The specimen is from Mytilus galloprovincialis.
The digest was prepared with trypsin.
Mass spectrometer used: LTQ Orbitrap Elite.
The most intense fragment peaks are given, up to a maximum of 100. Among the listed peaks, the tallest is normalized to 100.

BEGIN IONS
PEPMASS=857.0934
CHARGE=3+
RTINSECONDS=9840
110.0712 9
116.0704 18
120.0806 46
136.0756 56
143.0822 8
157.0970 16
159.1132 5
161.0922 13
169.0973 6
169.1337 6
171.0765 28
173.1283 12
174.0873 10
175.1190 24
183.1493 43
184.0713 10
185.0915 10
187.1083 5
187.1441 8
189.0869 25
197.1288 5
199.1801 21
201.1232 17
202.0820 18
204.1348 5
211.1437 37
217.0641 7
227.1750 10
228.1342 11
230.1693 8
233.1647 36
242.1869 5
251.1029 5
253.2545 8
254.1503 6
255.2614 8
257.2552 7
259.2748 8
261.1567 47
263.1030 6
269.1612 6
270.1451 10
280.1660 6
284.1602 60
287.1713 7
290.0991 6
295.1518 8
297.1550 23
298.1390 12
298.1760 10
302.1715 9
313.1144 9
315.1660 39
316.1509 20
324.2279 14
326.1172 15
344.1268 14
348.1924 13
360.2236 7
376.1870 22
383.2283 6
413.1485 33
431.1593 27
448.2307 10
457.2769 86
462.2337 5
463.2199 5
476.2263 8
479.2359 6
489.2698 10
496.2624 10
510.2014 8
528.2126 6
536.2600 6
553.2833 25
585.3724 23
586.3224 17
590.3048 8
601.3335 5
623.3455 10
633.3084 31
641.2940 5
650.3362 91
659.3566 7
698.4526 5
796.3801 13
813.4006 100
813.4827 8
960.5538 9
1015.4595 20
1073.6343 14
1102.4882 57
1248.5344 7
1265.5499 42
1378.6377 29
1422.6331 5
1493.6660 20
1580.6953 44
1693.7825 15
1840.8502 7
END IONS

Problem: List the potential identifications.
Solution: STLINSLFLSDLYSSDYPGPSHR (prob. 99%)

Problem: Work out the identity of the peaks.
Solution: {"813.40": "y7", "650.34": "y6", "284.16": "b3-18", "1102.49": "y10", "136.08": "Imm-Y", "120.08": "Imm-F", "1580.70": "y14", "1265.55": "y11", "315.17": "int INS", "633.31": "y6-17", "1378.64": "y12", "171.08": "b2-18", "189.09": "b2", "553.28": "y5", "175.12": "y1", "297.16": "int INS-18", "199.18": "int LI-28", "1493.67": "y13", "1015.46": "y9", "316.15": "int LSD", "202.08": "int NS", "201.12": "int SL", "157.10": "int PS-28", "1693.78": "y15", "348.19": "int SLF", "796.38": "y7-17", "161.09": "a2", "173.13": "int SL-28", "298.14": "int LSD-18", "228.13": "int IN", "496.26": "y4", "227.18": "int LI", "184.07": "int NS-18", "185.09": "int PS", "174.09": "int NS-28", "110.07": "Imm-H", "302.17": "b3", "476.23": "int PGPSH", "295.15": "y2-17", "1248.53": "y11-17", "1840.85": "y16", "536.26": "y5-17", "479.24": "y4-17", "290.10": "int SSD", "463.22": "int FLSD", "462.23": "int NSLF", "251.10": "int YS"}

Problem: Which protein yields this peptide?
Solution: Septin 7 (MGAL_10B012631, A0A8B6EAT0), residues 210 to 232.